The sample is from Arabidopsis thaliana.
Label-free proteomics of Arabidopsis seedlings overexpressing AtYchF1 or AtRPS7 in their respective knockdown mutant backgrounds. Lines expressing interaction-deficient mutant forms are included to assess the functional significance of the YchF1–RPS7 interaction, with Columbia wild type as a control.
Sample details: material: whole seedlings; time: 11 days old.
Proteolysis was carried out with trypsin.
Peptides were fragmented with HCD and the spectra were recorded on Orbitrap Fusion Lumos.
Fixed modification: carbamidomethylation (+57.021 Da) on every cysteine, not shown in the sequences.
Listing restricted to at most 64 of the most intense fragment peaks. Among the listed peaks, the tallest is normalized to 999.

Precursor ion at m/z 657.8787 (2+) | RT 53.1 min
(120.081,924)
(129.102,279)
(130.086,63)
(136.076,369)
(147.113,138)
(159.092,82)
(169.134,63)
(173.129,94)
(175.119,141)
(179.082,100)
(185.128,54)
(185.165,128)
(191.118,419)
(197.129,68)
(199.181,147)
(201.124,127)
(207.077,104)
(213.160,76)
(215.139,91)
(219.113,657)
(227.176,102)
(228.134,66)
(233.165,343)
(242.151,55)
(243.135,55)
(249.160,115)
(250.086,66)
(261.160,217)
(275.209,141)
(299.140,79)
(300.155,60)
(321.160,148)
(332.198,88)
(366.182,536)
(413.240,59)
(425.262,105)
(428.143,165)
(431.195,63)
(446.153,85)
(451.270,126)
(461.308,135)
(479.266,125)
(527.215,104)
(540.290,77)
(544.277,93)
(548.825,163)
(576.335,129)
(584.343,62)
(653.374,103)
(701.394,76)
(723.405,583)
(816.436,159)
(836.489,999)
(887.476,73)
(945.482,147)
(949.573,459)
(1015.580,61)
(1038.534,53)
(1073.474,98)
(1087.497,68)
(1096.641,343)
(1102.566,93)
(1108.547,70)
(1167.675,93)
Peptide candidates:
  FAFILFDSVKK - almost certain
Mods: none
Chemical formula: C66H99N13O15
Monoisotopic mass: 1313.7384 Da
Precursor error: +3.4 ppm
Share of listed intensity explained: 65%
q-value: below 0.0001
Measured neutral mass: 1313.743 Da
Peak assignments: 120.081 [imm(F)], 129.102 [y1-H2O], 130.086 [y1-NH3], 147.113 [y1], 191.118 [a2], 199.181 [int. IL-CO], 219.113 [b2], 227.176 [int. IL], 233.165 [int. FI-CO], 261.160 [int. FI], 275.209 [y2], 332.198 [int. AFI], 366.182 [b3], 451.270 [a4], 461.308 [y4], 479.266 [b4], 548.825 [y9²⁺], 576.335 [y5], 584.343 [y10²⁺], 723.405 [y6], 836.489 [y7], 949.573 [y8], 1096.641 [y9], 1167.675 [y10]